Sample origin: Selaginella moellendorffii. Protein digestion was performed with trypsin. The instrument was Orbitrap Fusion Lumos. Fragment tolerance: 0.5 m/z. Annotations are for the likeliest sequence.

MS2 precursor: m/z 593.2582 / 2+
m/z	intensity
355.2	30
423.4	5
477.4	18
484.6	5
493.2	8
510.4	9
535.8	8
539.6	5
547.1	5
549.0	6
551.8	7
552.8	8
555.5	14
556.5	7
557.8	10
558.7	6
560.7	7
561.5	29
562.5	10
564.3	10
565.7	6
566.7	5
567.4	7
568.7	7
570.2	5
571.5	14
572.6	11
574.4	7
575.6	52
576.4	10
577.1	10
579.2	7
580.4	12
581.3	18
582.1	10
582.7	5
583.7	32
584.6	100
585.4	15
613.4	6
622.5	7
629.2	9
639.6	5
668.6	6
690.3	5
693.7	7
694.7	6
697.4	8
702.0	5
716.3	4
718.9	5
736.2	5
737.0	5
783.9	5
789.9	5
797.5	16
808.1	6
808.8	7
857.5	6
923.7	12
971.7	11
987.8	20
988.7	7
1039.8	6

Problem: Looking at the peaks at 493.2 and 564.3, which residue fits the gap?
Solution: The two peaks differ by 71.1; this matches alanine (A), residue mass 71.0.

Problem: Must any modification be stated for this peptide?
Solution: Yes, the peptide carries oxidation on M1.

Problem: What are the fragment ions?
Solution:
493.2,b4
564.3,b5
584.6,p-H2O 2+
622.5,y5
923.7,y8

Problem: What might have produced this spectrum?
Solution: M[Oxidation]DDDASQFLK (0.99)

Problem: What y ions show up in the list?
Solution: y5 and y8.